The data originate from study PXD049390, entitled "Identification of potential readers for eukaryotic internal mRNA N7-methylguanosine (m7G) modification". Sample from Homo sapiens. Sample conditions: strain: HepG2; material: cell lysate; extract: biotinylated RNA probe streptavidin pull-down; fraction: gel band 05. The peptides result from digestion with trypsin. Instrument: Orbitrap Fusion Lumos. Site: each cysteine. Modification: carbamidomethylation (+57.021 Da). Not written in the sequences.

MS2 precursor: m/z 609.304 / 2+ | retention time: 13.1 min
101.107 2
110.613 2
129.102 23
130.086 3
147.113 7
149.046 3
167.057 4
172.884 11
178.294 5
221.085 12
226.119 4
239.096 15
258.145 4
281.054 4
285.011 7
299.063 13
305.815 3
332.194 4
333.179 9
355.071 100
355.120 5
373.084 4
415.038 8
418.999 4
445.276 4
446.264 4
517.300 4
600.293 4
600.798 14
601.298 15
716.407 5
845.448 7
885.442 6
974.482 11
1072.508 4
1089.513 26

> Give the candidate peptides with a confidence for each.
  KDEEQAALGQ[Deamidated]K (confidence 95%)

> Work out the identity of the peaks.
a1 = 101.107; y1-H2O = 129.102; y1-NH3 = 130.086; y1 = 147.113; b2-H2O = 226.119; y2-H2O = 258.145; y3 = 333.179; y4 = 446.264; y5 = 517.300; parent-H2O 2+ = 600.293; parent-NH3 2+ = 600.798; parent-NH3 2+ isotope = 601.298; y7 = 716.407; y8 = 845.448; b8 = 885.442; y9 = 974.482; y10 = 1089.513

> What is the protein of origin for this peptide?
Lysine-rich nucleolar protein 1 (KNOP1, Q1ED39), residues 189 to 199.

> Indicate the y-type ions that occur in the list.
y1, y3, y4, y5, y7, y8, y9 and y10.